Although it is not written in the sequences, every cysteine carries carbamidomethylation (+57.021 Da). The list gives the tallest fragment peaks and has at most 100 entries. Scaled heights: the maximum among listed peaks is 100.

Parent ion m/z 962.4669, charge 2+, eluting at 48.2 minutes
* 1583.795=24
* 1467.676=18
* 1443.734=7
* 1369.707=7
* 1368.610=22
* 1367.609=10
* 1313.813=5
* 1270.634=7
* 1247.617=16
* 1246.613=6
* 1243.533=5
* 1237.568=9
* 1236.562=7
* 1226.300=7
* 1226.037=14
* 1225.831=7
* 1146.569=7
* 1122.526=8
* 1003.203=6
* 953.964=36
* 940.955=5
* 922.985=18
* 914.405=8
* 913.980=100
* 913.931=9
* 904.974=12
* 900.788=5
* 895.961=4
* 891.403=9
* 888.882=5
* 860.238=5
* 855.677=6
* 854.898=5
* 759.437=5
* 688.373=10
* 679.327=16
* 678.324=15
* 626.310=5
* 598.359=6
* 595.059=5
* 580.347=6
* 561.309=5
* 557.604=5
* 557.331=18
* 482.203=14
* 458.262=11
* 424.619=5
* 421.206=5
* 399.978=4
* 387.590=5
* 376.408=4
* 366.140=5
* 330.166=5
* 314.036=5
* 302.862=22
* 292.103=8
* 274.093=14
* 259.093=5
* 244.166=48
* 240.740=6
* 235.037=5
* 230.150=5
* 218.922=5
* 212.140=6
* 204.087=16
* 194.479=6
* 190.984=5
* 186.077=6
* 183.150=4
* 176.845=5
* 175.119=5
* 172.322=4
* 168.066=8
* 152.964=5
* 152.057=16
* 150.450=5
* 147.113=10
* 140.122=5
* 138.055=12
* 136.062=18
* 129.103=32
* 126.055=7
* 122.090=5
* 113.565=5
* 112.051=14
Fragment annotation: [(147.113, "y(1)"), (244.166, "y(2)"), (482.203, "y(4)"), (678.324, "y(6)"), (1122.526, "y(10)"), (1236.562, "y(11)"), (1367.609, "y(12)"), (230.150, "b(2)"), (458.262, "b(4)"), (557.331, "b(5)"), (688.373, "b(6)"), (1246.613, "b(11)"), (129.103, "y(1)-H2O"), (580.347, "y(6)-H3PO4"), (212.140, "b(2)-H2O"), (330.166, "int TEV"), (1237.568, "y(11) isotope")]
Proposed sequence: KTEVVMNSQQTPVGT(ph)PK
Probability correct: 0.99
Other candidates: -
Chemical formula: C78H135N22O30PS
Calculated monoisotopic mass: 1922.9173 Da
Precursor mass error: +1.0 ppm
Share of listed intensity explained: 25%
Backbone bonds with an ion: 9 of 16
Species: Homo sapiens

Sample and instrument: Sample species: Homo sapiens. Sample details: material: brain tissue, entorhinal cortex; clinical group: Alzheimer's disease (Braak stage III-IV); extract: Fe(III)-IMAC phosphopeptide enrichment. The digest was prepared with trypsin. Spectra were recorded on Q Exactive HF using HCD fragmentation.